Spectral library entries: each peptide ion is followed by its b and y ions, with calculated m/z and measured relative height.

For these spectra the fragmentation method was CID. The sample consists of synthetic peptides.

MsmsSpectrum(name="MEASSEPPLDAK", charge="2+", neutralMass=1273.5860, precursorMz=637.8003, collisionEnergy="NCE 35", mz=[218.1499, 261.0904, 320.6869, 332.1275, 333.1768, 385.2082, 419.1595, 446.2609, 472.2402, 506.1915, 507.7588, 543.3137, 572.2800, 640.3665, 732.2869, 769.4091, 829.3397, 856.4411, 942.4237, 943.4731, 1014.5102, 1057.4507, 1128.4878, 1143.5529], rel_int=[9, 41, 2, 30, 15, 1, 18, 3, 2, 11, 7, 25, 11, 3, 15, 43, 1, 51, 11, 50, 100, 20, 6, 6], ann=["y2", "b2", "y6++", "b3", "y3", "y7++", "b4", "y4", "y9++", "b5", "y10++", "y5", "y11++", "y6", "b7", "y7", "b8", "y8", "b9", "y9", "y10", "b10", "b11", "y11"])

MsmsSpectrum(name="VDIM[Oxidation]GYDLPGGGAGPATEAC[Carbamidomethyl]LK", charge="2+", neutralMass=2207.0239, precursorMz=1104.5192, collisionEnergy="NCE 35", mz=[328.1867, 420.2275, 475.2221, 491.2646, 532.2436, 566.2768, 620.3073, 643.3139, 695.3069, 699.8559, 721.3549, 757.3694, 792.3920, 810.3339, 867.4118, 889.4448, 923.4179, 940.9295, 946.4662, 997.4715, 1017.5034, 1020.4706, 1054.9850, 1074.5248, 1077.4921, 1131.5463, 1134.5135, 1188.5677, 1191.5350, 1262.5721, 1285.6205, 1319.5936, 1398.7046, 1416.6464, 1487.6835, 1513.7316, 1588.7312, 1676.7948, 1717.7738, 1733.8163, 1788.8109, 1880.8517, 1948.8416, 1993.9358], rel_int=[1, 1, 1, 2, 1, 1, 2, 1, 3, 1, 3, 1, 7, 8, 1, 5, 25, 3, 12, 4, 3, 1, 1, 6, 2, 4, 1, 4, 1, 6, 100, 3, 12, 1, 2, 9, 1, 1, 2, 4, 1, 1, 1, 1], ann=["b3", "y3", "b4", "y4", "b5", "y12++", "y5", "y14++", "b6", "y15++", "y6", "y16++", "y7", "b7", "y18++", "y8", "b8", "y19++", "y9", "y20++", "y10", "b9", "y21++", "y11", "b10", "y12", "b11", "y13", "b12", "b13", "y14", "b14", "y15", "b15", "b16", "y16", "b17", "y17", "b18", "y18", "b19", "y19", "b20", "y20"])

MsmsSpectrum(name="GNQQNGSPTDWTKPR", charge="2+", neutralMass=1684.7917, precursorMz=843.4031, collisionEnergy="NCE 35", mz=[272.1717, 300.1302, 400.2667, 428.1888, 452.2378, 500.7642, 501.3144, 542.2318, 544.2802, 599.2532, 629.8124, 686.2852, 687.3937, 693.8417, 707.8209, 756.3473, 757.8710, 783.3380, 802.4206, 814.8924, 884.3857, 903.4683, 999.4126, 1000.5211, 1087.5531, 1144.5746, 1185.4919, 1258.6174, 1286.5397, 1386.6760, 1414.6345, 1511.6874], rel_int=[28, 2, 13, 8, 4, 1, 19, 7, 2, 11, 2, 15, 100, 4, 2, 8, 8, 5, 10, 24, 3, 5, 19, 100, 16, 40, 3, 23, 5, 4, 12, 8], ann=["y2", "b3", "y3", "b4", "y7++", "y8++", "y4", "b5", "y9++", "b6", "y11++", "b7", "y5", "y12++", "b13++", "b14++", "y13++", "b8", "y6", "y14++", "b9", "y7", "b10", "y8", "y9", "y10", "b11", "y11", "b12", "y12", "b13", "b14"])

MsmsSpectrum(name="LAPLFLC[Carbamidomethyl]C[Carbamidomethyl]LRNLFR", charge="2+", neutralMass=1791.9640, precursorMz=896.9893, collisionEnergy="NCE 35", mz=[282.1812, 322.1874, 395.2653, 435.2714, 542.3337, 549.3143, 569.7841, 626.3261, 655.4178, 705.4155, 736.3992, 756.4023, 804.9287, 809.9335, 815.4484, 818.4995, 840.4473, 975.4791, 978.5302, 1088.5631, 1138.5608, 1244.6642, 1251.6449, 1358.7072, 1398.7133, 1471.7913, 1618.8596], rel_int=[3, 10, 7, 11, 14, 43, 5, 36, 15, 3, 10, 3, 100, 6, 11, 16, 41, 5, 7, 5, 9, 25, 2, 10, 2, 19, 74], ann=["b3", "y2", "b4", "y3", "b5", "y4", "y8++", "y9++", "b6", "y5", "b12++", "y11++", "y12++", "b13++", "b7", "y6", "y13++", "b8", "y7", "b9", "y8", "b10", "y9", "b11", "y10", "b12", "b13"])

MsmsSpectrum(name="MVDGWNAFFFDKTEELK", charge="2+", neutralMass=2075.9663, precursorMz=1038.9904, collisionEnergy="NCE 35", mz=[346.1431, 389.2395, 403.1646, 505.2637, 518.2820, 578.7979, 589.2439, 619.3297, 652.3321, 687.8506, 703.2868, 744.8721, 747.4247, 774.3239, 780.3530, 837.9117, 844.8743, 862.4517, 866.4225, 921.3923, 923.9360, 965.9376, 973.4702, 1009.5201, 1068.4608, 1156.5885, 1215.5292, 1303.6569, 1330.5562, 1374.6940, 1458.6511, 1488.7369, 1559.6987, 1674.8163, 1688.7413, 1731.8376, 1817.7839, 1846.8646, 1930.8680], rel_int=[1, 3, 2, 1, 4, 1, 3, 12, 2, 3, 5, 9, 32, 9, 2, 11, 3, 19, 100, 7, 55, 4, 7, 34, 3, 42, 4, 38, 9, 25, 3, 28, 4, 2, 6, 1, 11, 3, 3], ann=["b3", "y3", "b4", "y8++", "y4", "y9++", "b5", "y5", "y10++", "y11++", "b6", "y12++", "y6", "b7", "b13++", "y13++", "b14++", "y7", "y14++", "b8", "y15++", "b16++", "y16++", "y8", "b9", "y9", "b10", "y10", "b11", "y11", "b12", "y12", "b13", "y13", "b14", "y14", "b15", "y15", "b16"])

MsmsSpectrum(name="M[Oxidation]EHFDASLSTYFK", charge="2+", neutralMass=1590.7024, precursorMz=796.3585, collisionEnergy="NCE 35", mz=[277.0853, 294.1812, 374.1420, 414.1442, 423.2238, 457.2445, 474.2000, 516.2559, 517.7160, 558.2922, 561.2126, 568.2399, 645.3243, 649.7715, 658.3195, 676.2396, 722.8408, 723.3057, 747.2767, 758.4083, 834.3087, 845.4404, 916.4775, 947.3928, 1031.5044, 1034.4248, 1135.4724, 1178.5729, 1298.5358, 1315.6317, 1444.6743, 1445.6042], rel_int=[3, 7, 1, 14, 1, 7, 2, 2, 1, 9, 10, 1, 13, 6, 100, 21, 1, 3, 25, 7, 4, 14, 34, 6, 47, 4, 4, 45, 7, 14, 1, 9], ann=["b2", "y2", "b6++", "b3", "y7++", "y3", "b8++", "y9++", "b9++", "y4", "b4", "b10++", "y5", "b11++", "y11++", "b5", "y12++", "b12++", "b6", "y6", "b7", "y7", "y8", "b8", "y9", "b9", "b10", "y10", "b11", "y11", "y12", "b12"])

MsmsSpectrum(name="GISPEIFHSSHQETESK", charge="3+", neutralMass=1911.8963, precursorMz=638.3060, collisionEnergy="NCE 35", mz=[234.1448, 258.1448, 297.1425, 355.1976, 361.1718, 363.1874, 429.7012, 441.2294, 464.2351, 473.2173, 484.2402, 516.7333, 528.2615, 585.2627, 593.2777, 597.3243, 658.7969, 660.8202, 715.3389, 721.3363, 725.3415, 744.3926, 775.8654, 779.8602, 828.3867, 840.3867, 858.3952, 871.9026, 881.4516, 883.9026, 945.4272, 1032.4592, 1055.5156, 1169.5182, 1192.5746], rel_int=[4, 5, 1, 1, 1, 1, 1, 1, 1, 1, 1, 1, 1, 3, 1, 2, 6, 1, 5, 2, 1, 1, 1, 3, 74, 18, 1, 100, 1, 1, 1, 1, 1, 1, 1], ann=["y2", "b3", "y5++", "b4", "y6++", "y3", "y7++", "b8++", "y4", "y8++", "b5", "y9++", "b10++", "y10++", "y5", "b6", "y11++", "b12++", "y12++", "y6", "b13++", "b7", "b14++", "y13++", "y14++", "b15++", "y7", "y15++", "b8", "b16++", "y8", "y9", "b10", "y10", "b11"])

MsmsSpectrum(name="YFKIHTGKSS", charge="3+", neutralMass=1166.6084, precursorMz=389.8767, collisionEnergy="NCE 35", mz=[106.0499, 161.0921, 193.0819, 240.1266, 308.6561, 311.1390, 321.1768, 345.1921, 365.1981, 378.1983, 395.7159, 424.2267, 429.2456, 439.2340, 479.2460, 488.2742, 502.7798, 531.7902, 552.3181, 616.3049, 689.3770, 729.3890, 790.4246, 847.4461], rel_int=[1, 1, 3, 4, 5, 16, 1, 14, 5, 100, 1, 1, 55, 1, 26, 9, 75, 8, 1, 4, 2, 2, 1, 1], ann=["y1", "y3++", "y2", "y5++", "y6++", "b2", "y3", "b5++", "y7++", "y4", "b6++", "b7++", "y8++", "b3", "y5", "b8++", "y9++", "b9++", "b4", "y6", "b5", "y7", "b6", "b7"])

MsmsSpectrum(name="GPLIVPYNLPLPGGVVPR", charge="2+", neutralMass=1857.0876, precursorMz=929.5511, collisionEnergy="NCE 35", mz=[268.1656, 272.1717, 371.2401, 381.2496, 446.2742, 470.3085, 480.3181, 502.8162, 527.3300, 577.3708, 584.3515, 641.3693, 681.4042, 739.4299, 740.4341, 794.4883, 795.9719, 852.5140, 854.4771, 891.5411, 901.0403, 967.5612, 1004.6251, 1064.6139, 1118.6681, 1177.6980, 1274.7507, 1281.7313, 1331.7722, 1378.7842, 1388.7937, 1477.8525, 1487.8621, 1586.9304, 1590.9366, 1683.9833, 1704.0206], rel_int=[1, 1, 2, 4, 1, 1, 20, 1, 1, 1, 1, 1, 22, 16, 4, 1, 1, 1, 2, 44, 1, 7, 7, 1, 5, 9, 1, 2, 1, 100, 1, 11, 1, 3, 1, 1, 1], ann=["b3", "y2", "y3", "b4", "y9++", "y4", "b5", "y10++", "y5", "b6", "y6", "y12++", "y7", "y14++", "b7", "y8", "y15++", "y16++", "b8", "y9", "y17++", "b9", "y10", "b10", "y11", "b11", "b12", "y12", "b13", "y13", "b14", "y14", "b15", "b16", "y15", "b17", "y16"])

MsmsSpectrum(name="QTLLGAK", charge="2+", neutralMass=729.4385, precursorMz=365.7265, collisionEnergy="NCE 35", mz=[147.1128, 218.1499, 230.1135, 251.1734, 275.1714, 301.6972, 343.1976, 388.2554, 456.2816, 501.3395, 513.3031, 584.3402, 602.3872], rel_int=[7, 7, 5, 4, 100, 1, 4, 19, 3, 14, 1, 2, 1], ann=["y1", "y2", "b2", "y5++", "y3", "y6++", "b3", "y4", "b4", "y5", "b5", "b6", "y6"])

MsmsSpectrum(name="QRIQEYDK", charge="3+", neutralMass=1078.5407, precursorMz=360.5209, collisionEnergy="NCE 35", mz=[143.0871, 147.1128, 199.6292, 213.1052, 262.1397, 263.6584, 277.6265, 285.1670, 328.1797, 341.6558, 398.1978, 398.2510, 409.7114, 425.2031, 467.2249, 476.2484, 526.3096, 554.2457, 655.3522, 682.3043, 795.3883, 818.4155], rel_int=[7, 43, 7, 9, 33, 38, 3, 19, 21, 41, 76, 76, 22, 100, 52, 68, 10, 93, 4, 6, 7, 1], ann=["b2++", "y1", "b3++", "y3++", "y2", "b4++", "y4++", "b2", "b5++", "y5++", "y6++", "b3", "b6++", "y3", "b7++", "y7++", "b4", "y4", "b5", "y5", "y6", "b6"])

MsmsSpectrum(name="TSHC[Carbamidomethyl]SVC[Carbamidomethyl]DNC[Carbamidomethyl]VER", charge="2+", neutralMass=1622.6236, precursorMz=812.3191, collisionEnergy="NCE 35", mz=[304.1616, 326.1459, 396.6689, 403.2299, 416.6575, 476.6842, 486.1765, 563.2606, 573.2086, 649.7498, 660.7419, 672.2770, 677.3035, 718.2792, 725.2632, 761.7952, 792.3305, 832.3076, 947.3346, 952.3611, 1051.4296, 1061.3776, 1138.4615, 1221.4082, 1298.4922, 1320.4766, 1435.5511, 1449.5192], rel_int=[1, 4, 1, 2, 1, 1, 5, 3, 2, 2, 1, 9, 25, 100, 1, 6, 12, 3, 14, 38, 14, 3, 29, 2, 28, 3, 1, 6], ann=["y2", "b3", "y6++", "y3", "b7++", "y7++", "b4", "y4", "b5", "y10++", "b11++", "b6", "y5", "y11++", "b12++", "y12++", "y6", "b7", "b8", "y7", "y8", "b9", "y9", "b10", "y10", "b11", "y11", "b12"])

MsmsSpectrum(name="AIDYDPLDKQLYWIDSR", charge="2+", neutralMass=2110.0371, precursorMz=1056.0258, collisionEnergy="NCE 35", mz=[300.1554, 377.1779, 463.2187, 490.2620, 516.2559, 540.7773, 578.2457, 580.2852, 604.8248, 662.3383, 675.2985, 676.3413, 718.8802, 767.4066, 788.3825, 811.3985, 824.9201, 839.4046, 867.9405, 903.4094, 925.4540, 952.4887, 1020.5073, 1031.5044, 1080.5472, 1159.5630, 1208.6422, 1272.6471, 1323.6692, 1435.7103, 1436.7533, 1533.8060, 1621.7897, 1648.8330, 1734.8738, 1811.8962, 1849.9006, 1926.9232, 1936.9327], rel_int=[2, 7, 2, 10, 1, 1, 18, 1, 6, 5, 3, 46, 2, 98, 7, 1, 5, 53, 1, 25, 1, 49, 2, 4, 49, 13, 100, 35, 30, 15, 19, 82, 6, 9, 5, 1, 30, 1, 1], ann=["b3", "y3", "b4", "y4", "b9++", "y8++", "b5", "b10++", "y9++", "y10++", "b6", "y5", "y11++", "y12++", "b7", "b13++", "y13++", "y6", "b14++", "b8", "b15++", "y7", "y16++", "b9", "y8", "b10", "y9", "b11", "y10", "b12", "y11", "y12", "b13", "y13", "b14", "y14", "b15", "y15", "b16"])